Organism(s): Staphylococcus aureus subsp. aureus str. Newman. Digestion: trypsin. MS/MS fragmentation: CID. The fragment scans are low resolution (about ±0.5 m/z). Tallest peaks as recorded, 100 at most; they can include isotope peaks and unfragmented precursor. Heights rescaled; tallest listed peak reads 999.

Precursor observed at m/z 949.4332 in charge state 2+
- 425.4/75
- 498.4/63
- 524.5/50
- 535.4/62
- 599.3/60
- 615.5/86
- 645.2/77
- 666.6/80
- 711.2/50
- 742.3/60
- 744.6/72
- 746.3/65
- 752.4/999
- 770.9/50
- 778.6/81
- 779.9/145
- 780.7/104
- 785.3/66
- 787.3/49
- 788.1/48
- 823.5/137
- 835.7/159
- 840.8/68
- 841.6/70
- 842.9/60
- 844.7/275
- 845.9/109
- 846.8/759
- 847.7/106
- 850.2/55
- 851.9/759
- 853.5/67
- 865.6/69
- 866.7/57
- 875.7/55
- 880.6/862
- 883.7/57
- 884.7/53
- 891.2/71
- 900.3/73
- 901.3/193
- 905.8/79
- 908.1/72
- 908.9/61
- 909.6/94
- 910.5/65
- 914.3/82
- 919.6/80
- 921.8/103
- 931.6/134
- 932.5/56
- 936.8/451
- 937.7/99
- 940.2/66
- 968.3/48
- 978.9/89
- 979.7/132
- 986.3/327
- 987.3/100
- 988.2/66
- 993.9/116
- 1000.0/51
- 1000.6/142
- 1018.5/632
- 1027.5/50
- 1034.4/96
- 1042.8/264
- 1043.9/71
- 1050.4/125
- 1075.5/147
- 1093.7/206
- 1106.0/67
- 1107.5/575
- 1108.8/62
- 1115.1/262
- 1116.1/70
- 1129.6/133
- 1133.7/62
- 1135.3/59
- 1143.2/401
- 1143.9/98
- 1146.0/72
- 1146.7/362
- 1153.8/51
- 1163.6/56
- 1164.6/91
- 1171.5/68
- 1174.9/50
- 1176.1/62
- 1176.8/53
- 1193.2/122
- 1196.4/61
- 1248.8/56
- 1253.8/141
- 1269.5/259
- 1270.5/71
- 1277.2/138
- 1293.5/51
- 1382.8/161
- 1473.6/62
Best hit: [Delta:H(2)C(2)]-EFNVEC[Carbamidomethyl]NVGAPMVSYR 0.70
Interpreted peaks: 425.4 y3 | 498.4 b4-H2O | 524.5 y4 | 752.4 y6 | 823.5 y7 | 880.6 y8 | 919.6 b7 | 979.7 y9 | 1000.6 b8-H2O | 1018.5 b8 | 1075.5 b9 | 1093.7 y10 | 1129.6 b10-NH3 | 1146.7 b10 | 1253.8 y11 | 1382.8 y12